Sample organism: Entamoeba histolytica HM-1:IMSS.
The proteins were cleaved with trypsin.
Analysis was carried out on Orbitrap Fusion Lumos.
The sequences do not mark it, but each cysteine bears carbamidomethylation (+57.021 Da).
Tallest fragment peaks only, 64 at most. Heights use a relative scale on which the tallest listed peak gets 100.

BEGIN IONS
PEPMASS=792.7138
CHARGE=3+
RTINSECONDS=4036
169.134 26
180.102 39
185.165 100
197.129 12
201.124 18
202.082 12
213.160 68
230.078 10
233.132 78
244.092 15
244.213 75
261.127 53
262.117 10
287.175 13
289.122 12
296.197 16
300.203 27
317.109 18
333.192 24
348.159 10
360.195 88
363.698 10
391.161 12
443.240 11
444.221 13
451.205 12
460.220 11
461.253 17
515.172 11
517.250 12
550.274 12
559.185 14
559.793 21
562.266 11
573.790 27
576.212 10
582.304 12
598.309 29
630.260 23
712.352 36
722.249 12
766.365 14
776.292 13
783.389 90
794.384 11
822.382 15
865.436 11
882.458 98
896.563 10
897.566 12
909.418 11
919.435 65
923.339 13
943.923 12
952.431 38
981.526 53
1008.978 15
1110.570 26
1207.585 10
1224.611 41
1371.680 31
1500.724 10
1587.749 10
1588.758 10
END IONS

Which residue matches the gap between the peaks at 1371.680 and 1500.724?
Between the peaks lies a gap of 129.044, matching glutamate (E), for which the residue mass is 129.043.

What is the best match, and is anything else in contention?
  VLM(ox)ISNDSEFNEVVANHQWK (confidence 0.99)

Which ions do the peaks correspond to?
{"a2": 185.17, "IS internal": 201.12, "SN internal": 202.08, "b2": 213.16, "ND internal": 230.08, "LM(ox)-CO internal": 233.13, "NE internal": 244.09, "LM(ox) internal": 261.13, "FN internal": 262.12, "b3-CH4SO": 296.20, "SND internal": 317.11, "y2": 333.19, "M(ox)IS internal": 348.16, "b3": 360.20, "EFN internal": 391.16, "y3-H2O": 443.24, "y3-NH3": 444.22, "ANHQ internal": 451.21, "y3": 461.25, "y4": 598.31, "y5": 712.35, "y6-NH3": 766.37, "y6": 783.39, "y13 2+": 794.38, "y7-NH3": 865.44, "y7": 882.46, "y16-NH3 2+": 943.92, "y16 2+": 952.43, "y8": 981.53, "y17 2+": 1008.98, "y9": 1110.57, "y10-NH3": 1207.59, "y10": 1224.61, "y11": 1371.68, "y12": 1500.72, "y13": 1587.75, "y13 isotope": 1588.76}

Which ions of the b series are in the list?
b2 and b3.

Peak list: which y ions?
y2, y3, y4, y5, y6, y7, y8, y9, y10, y11, y12, y13, y16 and y17.

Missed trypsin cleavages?
The peptide contains none.